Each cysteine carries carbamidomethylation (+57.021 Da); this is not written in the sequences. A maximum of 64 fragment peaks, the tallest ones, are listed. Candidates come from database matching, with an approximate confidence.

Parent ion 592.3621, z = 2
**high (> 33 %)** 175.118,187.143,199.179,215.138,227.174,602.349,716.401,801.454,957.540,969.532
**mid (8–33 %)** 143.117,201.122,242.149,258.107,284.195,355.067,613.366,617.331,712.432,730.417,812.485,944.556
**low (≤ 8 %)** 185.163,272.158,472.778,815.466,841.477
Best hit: LLGVAISQVQR (99%)
Monoisotopic mass: 1182.7085 Da | Error: +1.0 ppm | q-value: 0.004 | Observed mass: 1182.710 Da
Peak assignments: 175.12 y1; 199.18 a2; 227.17 b2; 272.16 int(AIS); 284.20 b3; 617.33 y5; 730.42 y6; 801.45 y7; 957.54 y9

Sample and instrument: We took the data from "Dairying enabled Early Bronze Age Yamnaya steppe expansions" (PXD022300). Experimental condition: organism: Homo sapiens; material: dental calculus (ancient). Protease used: trypsin. Spectrometer: Q Exactive HF.